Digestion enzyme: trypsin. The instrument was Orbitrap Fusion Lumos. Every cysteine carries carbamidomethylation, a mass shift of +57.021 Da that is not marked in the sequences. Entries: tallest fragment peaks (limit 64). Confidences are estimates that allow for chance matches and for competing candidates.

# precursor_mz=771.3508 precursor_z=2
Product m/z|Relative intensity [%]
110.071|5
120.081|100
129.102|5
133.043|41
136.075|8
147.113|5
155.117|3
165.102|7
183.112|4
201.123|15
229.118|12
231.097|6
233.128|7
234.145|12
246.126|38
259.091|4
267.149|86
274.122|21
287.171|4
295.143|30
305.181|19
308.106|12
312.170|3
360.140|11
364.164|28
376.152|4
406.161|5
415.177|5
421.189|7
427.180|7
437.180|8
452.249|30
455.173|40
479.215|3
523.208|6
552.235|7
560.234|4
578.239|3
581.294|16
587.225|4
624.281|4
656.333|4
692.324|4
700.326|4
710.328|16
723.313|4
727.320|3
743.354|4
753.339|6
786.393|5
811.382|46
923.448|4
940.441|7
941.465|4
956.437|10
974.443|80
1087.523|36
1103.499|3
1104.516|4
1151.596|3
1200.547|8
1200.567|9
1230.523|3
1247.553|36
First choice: FFCLYTEEFASK, probability 0.99
Formula: C73H100N14O21S
Precursor error: -2.4 ppm
Intensity explained: 79%
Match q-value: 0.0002
Measured neutral mass: 1540.687 Da
Residues the ladder does not order: none
Annotated peaks: F immonium 120.081 | y1-H2O 129.102 | C(cam) immonium 133.043 | Y immonium 136.075 | y1 147.113 | internal TE 231.097 | y2 234.145 | internal CL-CO 246.126 | internal EE 259.091 | a2 267.149 | internal CL 274.122 | y3-H2O 287.171 | b2 295.143 | y3 305.181 | internal FC 308.106 | internal TEE 360.140 | internal EEF 406.161 | internal FCL 421.189 | a3 427.180 | y4 452.249 | b3 455.173 | y8-NH3++ 479.215 | y5 581.294 | y10++ 624.281 | y6-H2O 692.324 | y6 710.328 | y7 811.382 | y8-H2O 956.437 | y8 974.443 | y9 1087.523 | y10-NH3 1230.523 | y10 1247.553